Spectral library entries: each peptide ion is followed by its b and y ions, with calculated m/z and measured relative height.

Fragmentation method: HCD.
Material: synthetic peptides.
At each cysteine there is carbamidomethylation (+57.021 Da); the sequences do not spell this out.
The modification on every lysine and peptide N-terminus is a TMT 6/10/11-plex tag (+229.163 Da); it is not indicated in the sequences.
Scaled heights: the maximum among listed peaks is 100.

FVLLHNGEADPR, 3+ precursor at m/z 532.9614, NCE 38
  175.119 Th, 17 (y(1))
  272.172 Th, 100 (y(2))
  377.239 Th, 5 (b(1))
  420.271 Th, 7 (b(5)++)
  476.307 Th, 12 (b(2))
  477.292 Th, 9 (b(6)++)
  505.803 Th, 6 (b(7)++)
  570.324 Th, 6 (b(8)++)
  589.391 Th, 25 (b(3))
  605.843 Th, 2 (b(9)++)
  644.300 Th, 1 (y(6))
  663.356 Th, 6 (b(10)++)
  702.475 Th, 26 (b(4))
  758.343 Th, 2 (y(7))
  839.534 Th, 2 (b(5))

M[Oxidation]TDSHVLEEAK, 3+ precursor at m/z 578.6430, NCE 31
  376.276 Th, 14 (y(1))
  409.189 Th, 100 (b(5)++)
  409.745 Th, 1 (y(5)++)
  447.313 Th, 24 (y(2))
  458.723 Th, 44 (b(6)++)
  515.265 Th, 18 (b(7)++)
  527.808 Th, 2 (y(7)++)
  571.324 Th, 8 (y(8)++)
  576.355 Th, 30 (y(3))
  579.787 Th, 17 (b(8)++)
  593.280 Th, 12 (b(3))
  644.308 Th, 9 (b(9)++)
  679.827 Th, 3 (b(10)++)
  680.312 Th, 15 (b(4))
  705.398 Th, 45 (y(4))
  817.371 Th, 12 (b(5))
  818.482 Th, 60 (y(5))
  917.551 Th, 10 (y(6))

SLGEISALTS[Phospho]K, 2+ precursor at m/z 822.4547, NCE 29
  317.202 Th, 51 (b(1))
  376.276 Th, 100 (y(1))
  430.286 Th, 35 (b(2))
  487.308 Th, 16 (b(3))
  543.274 Th, 11 (y(2))
  616.350 Th, 71 (b(4))
  729.434 Th, 51 (b(5))
  757.406 Th, 9 (y(4))
  816.466 Th, 37 (b(6))
  887.504 Th, 32 (b(7))
  915.475 Th, 9 (y(6))
  1000.588 Th, 48 (b(8))
  1101.635 Th, 13 (b(9))

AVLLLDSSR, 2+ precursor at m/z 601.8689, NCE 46
  175.119 Th, 65 (y(1))
  262.151 Th, 11 (y(2))
  301.207 Th, 78 (b(1))
  349.183 Th, 100 (y(3))
  400.276 Th, 82 (b(2))
  464.210 Th, 8 (y(4))
  513.360 Th, 100 (b(3))
  577.294 Th, 7 (y(5))
  626.444 Th, 47 (b(4))
  690.378 Th, 7 (y(6))
  739.528 Th, 5 (b(5))
  803.462 Th, 7 (y(7))
  854.555 Th, 9 (b(6))
  902.531 Th, 6 (y(8))

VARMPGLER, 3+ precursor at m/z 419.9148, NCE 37
  175.119 Th, 73 (y(1))
  278.692 Th, 58 (b(3)++)
  286.164 Th, 20 (y(5)++)
  304.162 Th, 5 (y(2))
  329.239 Th, 29 (b(1))
  344.212 Th, 6 (b(4)++)
  392.739 Th, 2 (b(5)++)
  400.276 Th, 24 (b(2))
  417.246 Th, 7 (y(3))
  421.249 Th, 25 (b(6)++)
  429.734 Th, 2 (y(7)++)
  465.253 Th, 11 (y(8)++)
  474.267 Th, 42 (y(4))
  477.791 Th, 15 (b(7)++)
  542.313 Th, 18 (b(8)++)
  556.377 Th, 2 (b(3))
  571.320 Th, 100 (y(5))
  702.360 Th, 20 (y(6))
  929.499 Th, 3 (y(8))
  954.576 Th, 1 (b(7))

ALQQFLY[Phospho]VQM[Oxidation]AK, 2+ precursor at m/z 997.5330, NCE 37
  301.207 Th, 100 (b(1))
  376.276 Th, 71 (y(1))
  414.291 Th, 80 (b(2))
  447.313 Th, 49 (y(2))
  542.350 Th, 74 (b(3))
  594.348 Th, 8 (y(3))
  670.409 Th, 65 (b(4))
  722.407 Th, 9 (y(4))
  817.477 Th, 49 (b(5))
  821.475 Th, 5 (y(5))
  930.561 Th, 42 (b(6))
  1064.505 Th, 2 (y(6))
  1173.591 Th, 26 (b(7))
  1177.589 Th, 2 (y(7))
  1272.659 Th, 16 (b(8))
  1324.657 Th, 2 (y(8))
  1400.718 Th, 9 (b(9))
  1547.753 Th, 1 (b(10))

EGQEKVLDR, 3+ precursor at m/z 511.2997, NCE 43
  175.119 Th, 100 (y(1))
  290.146 Th, 5 (y(2))
  359.213 Th, 13 (b(1))
  403.230 Th, 5 (y(3))
  416.234 Th, 7 (b(2))
  430.282 Th, 8 (y(5)++)
  494.803 Th, 1 (y(6)++)
  502.298 Th, 7 (y(4))
  515.800 Th, 39 (b(5)++)
  544.293 Th, 11 (b(3))
  558.832 Th, 1 (y(7)++)
  565.335 Th, 17 (b(6)++)
  587.343 Th, 14 (y(8)++)
  621.877 Th, 7 (b(7)++)
  673.335 Th, 10 (b(4))
  679.390 Th, 34 (b(8)++)

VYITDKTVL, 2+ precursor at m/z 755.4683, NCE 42
  231.170 Th, 13 (y(2))
  329.239 Th, 100 (b(1))
  492.302 Th, 68 (b(2))
  589.863 Th, 9 (b(6)++)
  605.386 Th, 25 (b(3))
  640.387 Th, 9 (b(7)++)
  689.476 Th, 29 (y(4))
  689.921 Th, 3 (b(8)++)
  706.434 Th, 9 (b(4))
  804.503 Th, 7 (y(5))
  821.461 Th, 31 (b(5))
  905.551 Th, 14 (y(6))
  1018.635 Th, 5 (y(7))
  1181.698 Th, 9 (y(8))

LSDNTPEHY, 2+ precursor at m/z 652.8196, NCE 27
  319.140 Th, 62 (y(2))
  343.254 Th, 6 (b(1))
  430.286 Th, 2 (b(2))
  448.183 Th, 3 (y(3))
  545.235 Th, 27 (y(4))
  545.313 Th, 27 (b(3))
  562.283 Th, 87 (b(8)++)
  646.283 Th, 4 (y(5))
  659.356 Th, 20 (b(4))
  760.404 Th, 61 (b(5))
  857.457 Th, 1 (b(6))
  962.385 Th, 3 (y(8))
  986.499 Th, 100 (b(7))

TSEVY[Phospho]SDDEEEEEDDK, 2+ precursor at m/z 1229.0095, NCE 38
  331.218 Th, 26 (b(1))
  376.276 Th, 100 (y(1))
  418.250 Th, 21 (b(2))
  491.303 Th, 59 (y(2))
  547.292 Th, 69 (b(3))
  606.330 Th, 21 (y(3))
  646.361 Th, 35 (b(4))
  735.372 Th, 17 (y(4))
  864.415 Th, 15 (y(5))
  889.391 Th, 13 (b(5))
  976.423 Th, 5 (b(6))
  993.457 Th, 17 (y(6))
  1091.450 Th, 15 (b(7))
  1122.500 Th, 8 (y(7))
  1206.476 Th, 16 (b(8))
  1251.543 Th, 14 (y(8))
  1335.519 Th, 5 (b(9))
  1366.570 Th, 13 (y(9))
  1568.629 Th, 10 (y(11))

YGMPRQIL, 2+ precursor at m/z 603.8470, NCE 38
  132.102 Th, 10 (y(1))
  245.186 Th, 7 (y(2))
  373.245 Th, 1 (y(3))
  393.234 Th, 17 (b(1))
  417.728 Th, 59 (b(5)++)
  450.255 Th, 23 (b(2))
  481.758 Th, 26 (b(6)++)
  529.346 Th, 2 (y(4))
  538.300 Th, 11 (b(7)++)
  581.295 Th, 100 (b(3))
  626.398 Th, 18 (y(5))
  757.439 Th, 4 (y(6))
  814.460 Th, 26 (y(7))
  834.449 Th, 4 (b(5))

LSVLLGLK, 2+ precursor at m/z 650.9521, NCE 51
  343.254 Th, 54 (b(1))
  376.276 Th, 28 (y(1))
  430.286 Th, 100 (b(2))
  489.360 Th, 8 (y(2))
  529.355 Th, 48 (b(3))
  546.381 Th, 18 (y(3))
  642.439 Th, 23 (b(4))
  659.465 Th, 7 (y(4))
  755.523 Th, 4 (b(5))
  772.549 Th, 3 (y(5))
  812.544 Th, 3 (b(6))

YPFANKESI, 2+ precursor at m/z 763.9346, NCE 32
  393.234 Th, 100 (b(1))
  490.286 Th, 2 (b(2))
  567.821 Th, 14 (y(8)++)
  590.350 Th, 6 (b(6)++)
  637.355 Th, 4 (b(3))
  654.871 Th, 19 (b(7)++)
  698.387 Th, 11 (b(8)++)
  705.434 Th, 4 (y(4))
  708.392 Th, 4 (b(4))
  819.477 Th, 6 (y(5))
  822.435 Th, 2 (b(5))
  890.514 Th, 6 (y(6))
  1037.583 Th, 3 (y(7))
  1134.636 Th, 49 (y(8))